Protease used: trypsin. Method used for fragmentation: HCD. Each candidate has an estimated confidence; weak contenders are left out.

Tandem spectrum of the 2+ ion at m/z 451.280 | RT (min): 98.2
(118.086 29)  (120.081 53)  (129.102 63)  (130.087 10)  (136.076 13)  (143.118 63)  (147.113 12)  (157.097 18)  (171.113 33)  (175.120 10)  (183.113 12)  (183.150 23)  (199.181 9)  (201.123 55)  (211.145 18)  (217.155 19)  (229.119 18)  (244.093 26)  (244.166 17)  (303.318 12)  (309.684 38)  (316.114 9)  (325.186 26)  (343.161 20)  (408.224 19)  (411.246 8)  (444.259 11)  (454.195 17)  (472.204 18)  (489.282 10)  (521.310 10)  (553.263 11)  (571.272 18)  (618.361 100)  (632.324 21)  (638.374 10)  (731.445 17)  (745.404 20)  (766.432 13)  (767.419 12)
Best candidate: GLLPLNFK
Reliability: 99%
Lower-ranked matches: none
PTMs: none | Monoisotopic mass: 900.5433 Da | Matched intensity: 48% | Backbone bonds with an ion: 5 of 7 | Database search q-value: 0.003 | Protein match: Aconitate hydratase, mitochondrial (ACO1, P82611) | Location: 701-708 | Species: Candida albicans | Neutral mass: 900.545 Da | Order not shown by the fragments: G1-L2, N6-F7
Explained peaks: 147.113 (y1 +K); 408.224 (y3 +NF); 521.310 (y4 +L); 618.361 (y5 +P); 309.684 (y5++); 731.445 (y6 +L); 171.113 (b2 +GL); 129.102 (y1-H2O); 130.087 (y1-NH3); 143.118 (a2); 325.186 (int. PLN); 120.081 (imm(F))